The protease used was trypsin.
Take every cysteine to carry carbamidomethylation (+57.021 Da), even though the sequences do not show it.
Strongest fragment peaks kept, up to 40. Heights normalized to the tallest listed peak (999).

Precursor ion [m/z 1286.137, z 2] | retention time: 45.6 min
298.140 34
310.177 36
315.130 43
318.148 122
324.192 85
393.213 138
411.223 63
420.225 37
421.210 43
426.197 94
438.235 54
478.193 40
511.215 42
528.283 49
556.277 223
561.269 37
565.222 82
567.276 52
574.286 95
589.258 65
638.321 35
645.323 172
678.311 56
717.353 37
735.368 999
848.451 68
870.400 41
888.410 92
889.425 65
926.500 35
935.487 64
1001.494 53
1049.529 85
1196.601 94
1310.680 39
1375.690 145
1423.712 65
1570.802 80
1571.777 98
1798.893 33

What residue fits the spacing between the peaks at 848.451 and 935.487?
Difference 87.036, in line with serine (S) (residue mass 87.032).

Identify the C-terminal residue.
Residue: lysine (K).

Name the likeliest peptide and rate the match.
(-17.03)-QVISYAQDIFNLFNSIPAEQYK [very strong, 99%]

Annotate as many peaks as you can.
y6+ (735.368); b5-H2O+ (556.277); b6+ (645.323); b12+ (1375.690); b4-H2O+ (393.213); b5+ (574.286); y10+ (1196.601); int(PAEQ) (426.197); b8+ (888.410); b3+ (324.192); y9+ (1049.529); y13+ (1570.802); y7+ (848.451); int(PAEQY) (589.258); b8+ M+1 (889.425); y12+ (1423.712); y8+ (935.487); b4+ (411.223); y3+ (438.235); b9+ (1001.494); y4+ (567.276); int(AQD) (315.130); y3-NH3+ (421.210); b8-H2O+ (870.400); int(YAQD) (478.193); y3-H2O+ (420.225); y6-H2O+ (717.353); y2+ (310.177); y5+ (638.321); int(PAE) (298.140); y15+ (1798.893)

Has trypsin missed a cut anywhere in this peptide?
None.

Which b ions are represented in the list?
b3, b4, b5, b6, b8, b9 and b12.